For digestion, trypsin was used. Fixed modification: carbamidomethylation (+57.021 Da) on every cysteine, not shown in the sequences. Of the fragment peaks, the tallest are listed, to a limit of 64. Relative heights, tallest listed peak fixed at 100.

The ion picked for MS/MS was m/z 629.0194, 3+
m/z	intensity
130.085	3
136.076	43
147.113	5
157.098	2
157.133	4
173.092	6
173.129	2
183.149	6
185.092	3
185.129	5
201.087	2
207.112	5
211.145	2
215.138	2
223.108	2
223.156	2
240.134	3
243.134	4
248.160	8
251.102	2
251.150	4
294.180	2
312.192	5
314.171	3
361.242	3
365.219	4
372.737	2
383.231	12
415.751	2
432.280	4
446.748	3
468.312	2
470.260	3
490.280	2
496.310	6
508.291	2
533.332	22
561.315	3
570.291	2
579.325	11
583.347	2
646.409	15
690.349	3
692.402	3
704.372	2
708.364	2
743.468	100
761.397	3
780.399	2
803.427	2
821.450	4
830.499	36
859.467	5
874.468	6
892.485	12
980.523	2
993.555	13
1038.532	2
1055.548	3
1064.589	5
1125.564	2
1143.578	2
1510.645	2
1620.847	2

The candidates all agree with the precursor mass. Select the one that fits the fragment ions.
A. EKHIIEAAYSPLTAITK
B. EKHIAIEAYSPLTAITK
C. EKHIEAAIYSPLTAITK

Which one? B, EKHIAIEAYSPLTAITK.

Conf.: almost certain
Annotated peaks:
ion	m/z
y1	147.113
y2	248.160
y3	361.242
y4	432.280
y5	533.332
y6	646.409
y7	743.468
y8	830.499
y8++	415.751
y9	993.555
y10	1064.589
b4	508.291
b5	579.325
b6	692.402
b7	821.450
b8	892.485
b8++	446.748
b9	1055.548
y1-NH3	130.085
b2-H2O	240.134
b4-H2O	490.280
b5-H2O	561.315
b7-H2O	803.427
b8-H2O	874.468
b9-NH3	1038.532
b10-NH3	1125.564
b15-NH3	1620.847
int SP-CO	157.098
int IA-CO	157.133
int TA	173.092
int PL-CO	183.149
int SP	185.092
int IA	185.129
int EA	201.087
int PL	211.145
int LT	215.138
int YS-CO	223.108
int HI-CO	223.156
int IE	243.134
int YS	251.102
int HI	251.150
int PLT-H2O	294.180
int PLT	312.192
int AIE	314.171
int PLTA	383.231
int PLTAI	496.310
imm Y	136.076